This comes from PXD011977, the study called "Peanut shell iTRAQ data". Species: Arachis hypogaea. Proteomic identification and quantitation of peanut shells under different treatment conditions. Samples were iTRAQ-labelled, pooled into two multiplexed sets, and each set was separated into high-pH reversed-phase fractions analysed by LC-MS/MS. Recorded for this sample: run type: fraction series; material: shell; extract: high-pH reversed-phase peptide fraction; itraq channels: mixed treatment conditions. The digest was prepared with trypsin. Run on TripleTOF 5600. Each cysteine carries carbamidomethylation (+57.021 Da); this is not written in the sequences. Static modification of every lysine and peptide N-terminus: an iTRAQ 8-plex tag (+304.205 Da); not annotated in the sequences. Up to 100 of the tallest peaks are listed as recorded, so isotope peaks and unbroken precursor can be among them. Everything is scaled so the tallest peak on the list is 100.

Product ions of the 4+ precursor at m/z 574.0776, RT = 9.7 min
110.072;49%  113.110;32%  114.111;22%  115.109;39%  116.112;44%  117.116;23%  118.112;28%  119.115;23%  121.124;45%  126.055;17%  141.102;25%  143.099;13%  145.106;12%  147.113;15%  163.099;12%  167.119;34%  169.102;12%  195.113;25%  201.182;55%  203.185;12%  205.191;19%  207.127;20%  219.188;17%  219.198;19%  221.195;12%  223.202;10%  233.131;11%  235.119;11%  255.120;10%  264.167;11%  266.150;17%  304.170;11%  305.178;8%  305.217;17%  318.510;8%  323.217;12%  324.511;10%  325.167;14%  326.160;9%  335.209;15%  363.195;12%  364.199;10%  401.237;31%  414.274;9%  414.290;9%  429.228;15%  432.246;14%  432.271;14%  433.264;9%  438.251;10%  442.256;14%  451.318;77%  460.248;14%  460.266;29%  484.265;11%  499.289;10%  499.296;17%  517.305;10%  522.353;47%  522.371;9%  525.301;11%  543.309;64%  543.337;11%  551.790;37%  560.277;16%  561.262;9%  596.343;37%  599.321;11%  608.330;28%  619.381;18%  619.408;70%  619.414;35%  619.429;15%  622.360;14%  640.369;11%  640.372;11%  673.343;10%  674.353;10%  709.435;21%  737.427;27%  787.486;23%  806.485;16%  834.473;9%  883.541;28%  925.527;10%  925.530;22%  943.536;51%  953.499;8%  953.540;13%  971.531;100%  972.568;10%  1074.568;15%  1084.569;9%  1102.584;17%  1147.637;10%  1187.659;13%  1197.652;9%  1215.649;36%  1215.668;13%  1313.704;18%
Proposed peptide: HTPPPHMIPPPPAPAK
Probability: 0.99
Alternatives: none close
PTMs: only the fixed ones | Formula: C93[13C]14H169N27[15N]2O24S | Theoretical neutral mass: 2292.3026 Da | Mass error: -9.3 ppm | Matched intensity: 48% | Precursor neutral mass: 2292.281 Da | Residues whose order the peaks leave open: H1-T2, P12-A13
Fragment annotation: 451.318 -> y1 | 522.353 -> y2 | 619.408 -> y3 | 787.486 -> y5 | 543.309 -> b2 | 640.372 -> b3 | 737.427 -> b4 | 834.473 -> b5 | 971.531 -> b6 | 324.511 -> b6+++ | 1102.584 -> b7 | 551.790 -> b7++ | 1215.668 -> b8 | 608.330 -> b8++ | 438.251 -> b9+++ | 525.301 -> b2-H2O | 622.360 -> b3-H2O | 953.540 -> b6-H2O | 1084.569 -> b7-H2O | 1197.652 -> b8-H2O | 599.321 -> b8-H2O++ | 414.274 -> a1 | 806.485 -> a5 | 943.536 -> a6 | 1187.659 -> a8 | 266.150 -> internal PPA | 673.343 -> internal PPPHMI | 110.072 -> immonium H | 113.110 -> reporter | 114.111 -> reporter | 115.109 -> reporter | 116.112 -> reporter | 117.116 -> reporter | 118.112 -> reporter | 119.115 -> reporter